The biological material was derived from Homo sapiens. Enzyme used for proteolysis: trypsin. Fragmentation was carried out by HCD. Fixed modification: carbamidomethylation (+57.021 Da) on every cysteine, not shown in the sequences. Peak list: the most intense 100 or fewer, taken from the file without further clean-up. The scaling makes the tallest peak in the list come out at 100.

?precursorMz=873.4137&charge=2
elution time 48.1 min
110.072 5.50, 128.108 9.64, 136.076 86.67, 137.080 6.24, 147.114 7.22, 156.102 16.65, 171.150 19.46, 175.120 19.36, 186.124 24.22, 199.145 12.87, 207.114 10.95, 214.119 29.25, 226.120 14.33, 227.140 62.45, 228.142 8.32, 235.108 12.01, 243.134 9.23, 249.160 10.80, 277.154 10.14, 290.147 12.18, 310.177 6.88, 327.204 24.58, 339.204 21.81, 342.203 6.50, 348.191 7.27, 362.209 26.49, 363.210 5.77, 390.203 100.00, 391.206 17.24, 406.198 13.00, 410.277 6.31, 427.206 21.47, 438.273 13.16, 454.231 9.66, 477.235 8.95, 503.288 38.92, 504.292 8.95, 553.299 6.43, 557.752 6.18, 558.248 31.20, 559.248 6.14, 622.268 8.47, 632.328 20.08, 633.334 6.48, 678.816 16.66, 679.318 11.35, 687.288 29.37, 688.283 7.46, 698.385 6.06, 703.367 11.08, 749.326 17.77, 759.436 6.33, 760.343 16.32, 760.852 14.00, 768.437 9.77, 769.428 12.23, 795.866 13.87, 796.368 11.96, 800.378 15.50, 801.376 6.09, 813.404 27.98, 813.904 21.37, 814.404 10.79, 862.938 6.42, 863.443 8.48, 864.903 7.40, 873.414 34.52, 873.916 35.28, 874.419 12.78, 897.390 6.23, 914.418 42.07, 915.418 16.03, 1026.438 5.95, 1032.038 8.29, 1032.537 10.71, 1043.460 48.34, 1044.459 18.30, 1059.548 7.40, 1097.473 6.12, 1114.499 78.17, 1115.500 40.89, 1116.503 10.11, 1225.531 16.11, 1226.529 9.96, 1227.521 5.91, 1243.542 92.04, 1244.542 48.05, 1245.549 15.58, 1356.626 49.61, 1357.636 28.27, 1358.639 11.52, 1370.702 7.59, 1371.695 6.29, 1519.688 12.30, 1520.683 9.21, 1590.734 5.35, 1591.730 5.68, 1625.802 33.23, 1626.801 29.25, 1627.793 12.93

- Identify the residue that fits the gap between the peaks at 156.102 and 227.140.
  The residue mass of alanine (A) is 71.037, which matches the gap of 71.038.

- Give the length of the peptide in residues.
  The peptide has 14 residues.

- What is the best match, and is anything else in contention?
  [Acetyl]-IAYLEAENLEMHDR
Probability: 0.99
Other candidates: none close

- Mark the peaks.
  imm(H) 110.072, a1+ 128.108, imm(Y) 136.076, imm(Y) iso1 137.080, b1+ 156.102, y1+ 175.120, a2+ 199.145, internal AY-CO 207.114, b2+ 227.140, b2+ iso1 228.142, internal AY 235.108, internal LE 243.134, internal YL-CO 249.160, internal YL 277.154, y2+ 290.147, internal AYL 348.191, a3+ 362.209, a3+ iso1 363.210, b3+ 390.203, b3+ iso1 391.206, internal YLE 406.198, y3+ 427.206, internal AYLE 477.235, b4+ 503.288, b4+ iso1 504.292, y9++ 557.752, y4+ 558.248, y4+ iso1 559.248, y10++ 622.268, b5+ 632.328, b5+ iso1 633.334, y11++ 678.816, y11++ iso1 679.318, y5+ 687.288, b6+ 703.367, y12++ 760.343, y12++ iso1 760.852, y13++ 795.866, y13++ iso1 796.368, y6+ 800.378, y6+ iso1 801.376, precursor-NH3++ 864.903, precursor++ 873.414, precursor++ iso1 873.916, precursor++ iso2 874.419, y7-NH3+ 897.390, y7+ 914.418, y7+ iso1 915.418, y8-NH3+ 1026.438, y8+ 1043.460, y8+ iso1 1044.459, b9+ 1059.548, y9-NH3+ 1097.473, y9+ 1114.499, y9+ iso1 1115.500, y9+ iso2 1116.503, y10-H2O+ 1225.531, y10-H2O+ iso1 1226.529, y10+ 1243.542, y10+ iso1 1244.542, y10+ iso2 1245.549, y11+ 1356.626, y11+ iso1 1357.636, y11+ iso2 1358.639, y12+ 1519.688, y12+ iso1 1520.683, y13+ 1590.734, y13+ iso1 1591.730

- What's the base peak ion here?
  Peak at m/z 390.203, assigned b3+: the first 3 residues (IAY), charge 1+.

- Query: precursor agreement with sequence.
  Referenced to the computed m/z of 873.4118, the error is +2.2 ppm.

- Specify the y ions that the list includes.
  y1, y2, y3, y4, y5, y6, y7, y8, y9, y10, y11, y12 and y13.